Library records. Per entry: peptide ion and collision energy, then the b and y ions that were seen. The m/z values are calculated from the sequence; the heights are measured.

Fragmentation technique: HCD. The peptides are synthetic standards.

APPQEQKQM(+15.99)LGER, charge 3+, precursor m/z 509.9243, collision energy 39
169.097 / 868 = b2;
175.119 / 572 = y1;
181.095 / 16 = y3²⁺;
266.150 / 34 = b3;
304.162 / 108 = y2;
311.155 / 13 = y5²⁺;
361.183 / 850 = y3;
375.184 / 19 = y6²⁺;
394.208 / 21 = b4;
439.232 / 139 = y7²⁺;
454.235 / 344 = b8²⁺;
474.267 / 646 = y4;
503.261 / 77 = y8²⁺;
523.251 / 24 = b5;
567.782 / 134 = y9²⁺;
584.295 / 13 = b10²⁺;
621.302 / 357 = y5;
631.812 / 263 = y10²⁺;
651.310 / 11 = b6;
680.338 / 999 = y11²⁺;
728.864 / 49 = y12²⁺;
749.361 / 381 = y6;
779.405 / 16 = b7;
877.456 / 199 = y7;
1005.515 / 151 = y8;
1134.557 / 244 = y9;
1262.616 / 39 = y10

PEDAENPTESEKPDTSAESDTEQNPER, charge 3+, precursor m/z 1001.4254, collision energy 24
175.119 / 84 = y1;
227.103 / 211 = b2;
342.130 / 169 = b3;
401.214 / 156 = y3;
413.167 / 222 = b4;
515.257 / 116 = y4;
542.209 / 274 = b5;
643.316 / 120 = y5;
656.252 / 458 = b6;
770.326 / 214 = b14²⁺;
772.358 / 80 = y6;
838.356 / 313 = y15²⁺;
873.406 / 157 = y7;
983.395 / 231 = b9;
1007.922 / 116 = b19²⁺;
1010.440 / 272 = y18²⁺;
1065.435 / 164 = b20²⁺;
1075.465 / 274 = y9;
1174.012 / 999 = y21²⁺;
1231.033 / 435 = y22²⁺;
1275.545 / 115 = y11;
1295.555 / 129 = y23²⁺;
1301.531 / 130 = b24²⁺;
1327.565 / 119 = b12;
1362.577 / 97 = y12

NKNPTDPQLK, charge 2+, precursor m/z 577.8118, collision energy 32
147.113 / 137 = y1;
243.145 / 473 = b2;
260.197 / 107 = y2;
357.188 / 452 = b3;
399.721 / 45 = y7²⁺;
456.743 / 28 = y8²⁺;
485.308 / 950 = y4;
520.790 / 60 = y9²⁺;
600.335 / 47 = y5;
670.315 / 139 = b6;
701.383 / 46 = y6;
798.436 / 999 = y7;
912.479 / 559 = y8;
1008.511 / 16 = b9

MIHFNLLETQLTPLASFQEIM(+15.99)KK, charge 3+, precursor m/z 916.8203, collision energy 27
382.191 / 296 = b3;
529.259 / 126 = b4;
550.284 / 85 = b9²⁺;
614.313 / 162 = b10²⁺;
643.302 / 94 = b5;
654.355 / 615 = y11²⁺;
670.855 / 168 = b11²⁺;
704.879 / 187 = y12²⁺;
721.379 / 251 = b12²⁺;
756.386 / 210 = b6;
869.470 / 254 = b7;
940.495 / 199 = y16²⁺;
998.513 / 352 = b8;
1026.529 / 221 = y8;
1097.566 / 185 = y9;
1099.560 / 122 = b9;
1110.601 / 182 = y19²⁺;
1184.135 / 138 = y20²⁺;
1227.619 / 216 = b10;
1307.703 / 999 = y11;
1340.703 / 128 = b11;
1408.750 / 174 = y12;
1441.751 / 159 = b12

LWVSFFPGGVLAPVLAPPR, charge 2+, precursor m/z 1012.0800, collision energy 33
175.119 / 101 = y1;
272.172 / 159 = y2;
300.171 / 267 = b2;
369.224 / 141 = y3;
399.239 / 73 = b3;
440.262 / 32 = y4;
749.467 / 150 = y7;
820.504 / 91 = y8;
877.461 / 27 = b7;
933.588 / 42 = y9;
1089.678 / 41 = y11;
1146.699 / 40 = y12;
1243.752 / 999 = y13;
1390.821 / 186 = y14;
1624.921 / 40 = y16

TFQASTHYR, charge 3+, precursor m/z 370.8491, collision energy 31
175.119 / 623 = y1;
238.124 / 575 = y3²⁺;
249.123 / 104 = b2;
288.648 / 298 = y4²⁺;
332.164 / 310 = y5²⁺;
338.182 / 999 = y2;
367.683 / 241 = y6²⁺;
377.182 / 17 = b3;
431.712 / 20 = y7²⁺;
475.241 / 758 = y3;
576.289 / 393 = y4;
663.321 / 996 = y5;
734.358 / 759 = y6;
862.417 / 58 = y7

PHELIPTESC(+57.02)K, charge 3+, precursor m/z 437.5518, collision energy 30
147.113 / 199 = y1;
235.119 / 529 = b2;
307.143 / 87 = y2;
361.163 / 701 = y6²⁺;
364.162 / 467 = b3;
394.175 / 183 = y3;
459.240 / 35 = b8²⁺;
477.246 / 999 = b4;
523.218 / 267 = y4;
590.330 / 309 = b5;
624.266 / 384 = y5;
721.319 / 474 = y6

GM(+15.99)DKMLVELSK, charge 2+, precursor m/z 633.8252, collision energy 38
147.113 / 598 = y1;
205.064 / 183 = b2;
234.145 / 999 = y2;
320.091 / 124 = b3;
347.229 / 356 = y3;
448.186 / 43 = b4;
474.283 / 21 = y8²⁺;
476.271 / 311 = y4;
531.797 / 28 = y9²⁺;
575.340 / 234 = y5;
579.227 / 122 = b5;
688.424 / 321 = y6;
692.311 / 238 = b6;
791.379 / 125 = b7;
819.464 / 395 = y7;
920.422 / 115 = b8;
947.559 / 89 = y8;
1062.586 / 82 = y9

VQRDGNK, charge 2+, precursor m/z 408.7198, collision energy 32
147.113 / 999 = y1;
318.177 / 193 = y3;
359.186 / 117 = y6²⁺;
499.262 / 373 = b4;
589.305 / 136 = y5;
670.327 / 644 = b6;
717.364 / 591 = y6

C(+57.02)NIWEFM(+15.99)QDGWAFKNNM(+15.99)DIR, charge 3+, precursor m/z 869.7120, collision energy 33
175.119 / 132 = y1;
275.081 / 999 = b2;
288.203 / 651 = y2;
388.165 / 349 = b3;
403.230 / 15 = y3;
574.244 / 20 = b4;
664.308 / 53 = y5;
684.330 / 57 = y11²⁺;
703.287 / 23 = b5;
778.351 / 125 = y6;
805.873 / 47 = y13²⁺;
906.446 / 70 = y7;
952.925 / 63 = y15²⁺;
1017.446 / 18 = y16²⁺;
1053.515 / 90 = y8;
1110.485 / 24 = y17²⁺;
1124.552 / 97 = y9;
1367.652 / 44 = y11